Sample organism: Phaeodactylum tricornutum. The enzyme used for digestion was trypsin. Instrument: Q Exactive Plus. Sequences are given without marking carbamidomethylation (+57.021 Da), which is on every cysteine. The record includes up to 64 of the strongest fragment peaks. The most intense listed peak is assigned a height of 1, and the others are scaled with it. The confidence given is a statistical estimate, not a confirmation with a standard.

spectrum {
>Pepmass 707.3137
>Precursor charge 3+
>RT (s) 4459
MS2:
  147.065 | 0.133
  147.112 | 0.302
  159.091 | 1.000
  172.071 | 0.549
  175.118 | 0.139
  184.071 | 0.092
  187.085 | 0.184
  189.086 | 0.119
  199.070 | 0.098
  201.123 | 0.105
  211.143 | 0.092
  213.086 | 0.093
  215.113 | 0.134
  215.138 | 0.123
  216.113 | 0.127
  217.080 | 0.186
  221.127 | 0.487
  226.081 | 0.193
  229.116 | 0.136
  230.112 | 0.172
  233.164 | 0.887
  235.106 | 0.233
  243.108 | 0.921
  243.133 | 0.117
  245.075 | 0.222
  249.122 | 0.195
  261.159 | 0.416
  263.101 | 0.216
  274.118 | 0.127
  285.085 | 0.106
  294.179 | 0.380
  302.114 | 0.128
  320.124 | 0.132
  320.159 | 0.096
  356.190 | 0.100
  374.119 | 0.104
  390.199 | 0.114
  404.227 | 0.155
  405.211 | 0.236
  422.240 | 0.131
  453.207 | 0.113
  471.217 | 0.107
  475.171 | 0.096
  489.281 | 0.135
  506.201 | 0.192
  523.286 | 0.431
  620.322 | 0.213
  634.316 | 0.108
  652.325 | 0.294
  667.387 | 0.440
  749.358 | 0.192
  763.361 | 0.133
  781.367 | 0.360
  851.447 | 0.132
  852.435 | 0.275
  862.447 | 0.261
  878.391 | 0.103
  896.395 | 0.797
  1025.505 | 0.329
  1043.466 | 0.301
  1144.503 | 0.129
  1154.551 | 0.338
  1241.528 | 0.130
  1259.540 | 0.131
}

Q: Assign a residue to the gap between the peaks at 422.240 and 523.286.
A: A residue mass of 101.048, that of threonine (T), matches the observed gap of 101.046.

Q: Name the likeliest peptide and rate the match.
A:
* NGAIDFGWDTFDEETQFK (secure)

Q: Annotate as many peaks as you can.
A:
147.112: y1
294.179: y2
422.240: y3
523.286: y4
652.325: y5
781.367: y6
896.395: y7
1043.466: y8
1144.503: y9
1259.540: y10
172.071: b2
243.108: b3
356.190: b4
471.217: b5
404.227: y3-H2O
405.211: y3-NH3
634.316: y5-H2O
763.361: y6-H2O
878.391: y7-H2O
1241.528: y10-H2O
226.081: b3-NH3
453.207: b5-H2O
215.113: a3
189.086: int(DT-CO)
199.070: int(DT-H2O)
201.123: int(ID-CO)
217.080: int(DT)
221.127: int(TF-CO)
229.116: int(ID)
230.112: int(TQ)
235.106: int(DF-CO)
245.075: int(DE)
249.122: int(TF)
263.101: int(DF)
274.118: int(WD-CO)
302.114: int(WD)
320.124: int(DFG)
374.119: int(DEE)
506.201: int(DFGW)
159.091: imm. W
Probable second peptide in the scan: FLEYLEMGWVK [z=2] - b2 261.159, b3 390.199, y4 489.281, y5 620.322, y6 749.358, y7 862.447, y8 1025.505, y9 1154.551